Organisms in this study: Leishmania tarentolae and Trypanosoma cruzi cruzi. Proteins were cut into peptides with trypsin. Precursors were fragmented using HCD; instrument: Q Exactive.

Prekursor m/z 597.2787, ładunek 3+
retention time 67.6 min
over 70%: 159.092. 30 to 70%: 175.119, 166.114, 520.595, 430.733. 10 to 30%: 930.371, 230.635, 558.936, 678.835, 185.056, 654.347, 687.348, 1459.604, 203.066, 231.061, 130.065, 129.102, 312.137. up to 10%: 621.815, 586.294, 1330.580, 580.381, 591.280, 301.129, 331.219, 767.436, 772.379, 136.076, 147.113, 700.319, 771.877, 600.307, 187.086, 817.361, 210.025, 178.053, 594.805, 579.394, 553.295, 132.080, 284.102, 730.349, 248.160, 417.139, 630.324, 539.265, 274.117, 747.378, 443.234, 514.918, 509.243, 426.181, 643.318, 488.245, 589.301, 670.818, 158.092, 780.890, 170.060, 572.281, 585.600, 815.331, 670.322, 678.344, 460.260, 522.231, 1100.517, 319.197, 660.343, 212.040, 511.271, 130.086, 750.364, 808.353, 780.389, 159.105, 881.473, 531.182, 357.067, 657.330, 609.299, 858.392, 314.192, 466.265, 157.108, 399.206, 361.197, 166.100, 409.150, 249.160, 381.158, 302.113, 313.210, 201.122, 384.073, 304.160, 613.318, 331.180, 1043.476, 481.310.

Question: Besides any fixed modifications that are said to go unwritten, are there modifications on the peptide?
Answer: No modifications to list.

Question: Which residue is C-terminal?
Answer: Arginine, i.e. R.

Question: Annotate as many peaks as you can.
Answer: 175.119 (y1), 331.219 (y2), 166.114 (y2++), 460.260 (y3), 230.635 (y3++), 589.301 (y4), 660.343 (y5), 747.378 (y6), 430.733 (y7++), 488.245 (y8++), 594.805 (y10++), 630.324 (y11++), 687.348 (y12++), 780.389 (y13++), 520.595 (y13+++), 558.936 (y14+++), 231.061 (b2), 417.139 (b3), 531.182 (b4), 815.331 (b7), 930.371 (b8), 522.231 (b9++), 1330.580 (b12), 1459.604 (b13), 808.353 (b14++), 157.108 (y1-H2O), 158.092 (y1-NH3), 313.210 (y2-H2O), 314.192 (y2-NH3), 443.234 (y3-NH3), 572.281 (y4-NH3), 643.318 (y5-NH3), 730.349 (y6-NH3), 586.294 (y10-NH3++), 621.815 (y11-NH3++), 678.344 (y12-H2O++), 678.835 (y12-NH3++), 771.877 (y13-NH3++), 203.066 (a2), 591.280 (precursor-H2O+++), 201.122 (internal LS), 274.117 (internal DW-CO), 301.129 (internal WN), 302.113 (internal DW), 159.092 (W immonium), 772.379 (y13-NH3++ 13C), 780.890 (y13++ 13C)

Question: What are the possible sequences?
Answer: DDWNAGRDLSAEERR
Confidence: near certain, 99%